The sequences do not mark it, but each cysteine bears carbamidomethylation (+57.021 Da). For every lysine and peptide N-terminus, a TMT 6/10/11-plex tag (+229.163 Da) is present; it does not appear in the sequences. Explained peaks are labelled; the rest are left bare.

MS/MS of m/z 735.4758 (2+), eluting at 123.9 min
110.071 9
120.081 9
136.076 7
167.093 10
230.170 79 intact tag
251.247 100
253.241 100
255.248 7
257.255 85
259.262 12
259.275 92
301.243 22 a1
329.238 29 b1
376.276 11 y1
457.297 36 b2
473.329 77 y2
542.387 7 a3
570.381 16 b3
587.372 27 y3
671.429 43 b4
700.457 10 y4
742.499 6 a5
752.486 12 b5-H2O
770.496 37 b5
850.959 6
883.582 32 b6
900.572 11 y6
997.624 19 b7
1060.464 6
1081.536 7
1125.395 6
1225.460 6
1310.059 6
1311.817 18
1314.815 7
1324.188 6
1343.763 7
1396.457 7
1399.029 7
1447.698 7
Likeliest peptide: VQITVINPK (0.99)
Mods: only the fixed ones | Chemical formula: C62[13C]8H122N14[15N]2O17 | Intensity explained: 47% | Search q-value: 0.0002 | Measured neutral mass: 1468.937 Da | Order not fixed by the main ion series: none

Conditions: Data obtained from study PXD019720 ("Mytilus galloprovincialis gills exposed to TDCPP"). The sample analysed here came from Mytilus galloprovincialis. The sample: run type: fraction series; material: gills; mixed conditions: control, solvent control (acetone) and TDCPP 10 µg/L at 7 and 28 days; extract: high pH reversed-phase peptide fraction; fraction: fraction 7. The protease here was trypsin. Note that the instrument was LTQ Orbitrap Elite.